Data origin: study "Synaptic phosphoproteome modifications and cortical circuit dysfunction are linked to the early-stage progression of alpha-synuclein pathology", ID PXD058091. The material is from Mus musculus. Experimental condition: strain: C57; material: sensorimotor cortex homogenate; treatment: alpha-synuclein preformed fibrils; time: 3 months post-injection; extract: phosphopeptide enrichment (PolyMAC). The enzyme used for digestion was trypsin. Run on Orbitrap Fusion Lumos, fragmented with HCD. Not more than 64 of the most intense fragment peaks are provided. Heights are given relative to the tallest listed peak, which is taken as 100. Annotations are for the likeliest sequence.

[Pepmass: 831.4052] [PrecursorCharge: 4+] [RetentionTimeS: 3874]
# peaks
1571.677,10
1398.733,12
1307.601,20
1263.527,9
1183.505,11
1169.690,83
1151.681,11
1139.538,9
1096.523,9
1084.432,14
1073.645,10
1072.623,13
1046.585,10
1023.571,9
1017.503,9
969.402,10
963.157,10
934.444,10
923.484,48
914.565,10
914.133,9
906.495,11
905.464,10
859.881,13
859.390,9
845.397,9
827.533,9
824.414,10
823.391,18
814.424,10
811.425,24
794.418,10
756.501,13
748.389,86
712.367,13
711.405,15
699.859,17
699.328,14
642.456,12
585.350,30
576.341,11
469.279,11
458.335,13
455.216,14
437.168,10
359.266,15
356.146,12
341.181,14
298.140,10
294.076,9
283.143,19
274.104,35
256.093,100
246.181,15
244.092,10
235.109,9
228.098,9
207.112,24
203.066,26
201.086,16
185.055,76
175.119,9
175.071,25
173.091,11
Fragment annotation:
- 175.071: a2
- 185.055: b2-H2O
- 203.066: b2
- 207.112: int. AY-CO
- 235.109: int. AY
- 246.181: y2
- 256.093: b3-H2O
- 274.104: b3
- 341.181: int. PDK
- 356.146: int. PEE
- 359.266: y3
- 437.168: b4
- 455.216: int. PEEV
- 458.335: y4
- 469.279: int. PDKK
- 576.341: y12-H2O++
- 585.350: y12++
- 642.456: y6
- 756.501: y7
- 827.533: y8
- 914.565: y9
- 1046.585: y20++
- 1072.623: y11
- 1151.681: y12-H2O
- 1169.690: y12
Candidate: DSAYFSDNDSEPDKKPEEVPGTSANALVLVK
Conf.: 90%
Close rivals: n/a
Formula: C144H224N36O54
Calculated monoisotopic mass: 3321.5889 Da
Error: +0.9 ppm
Order not fixed by the main ion series: D1-S2, F5-E11, P12-V19, G21-T22, A26-L27, V30-K31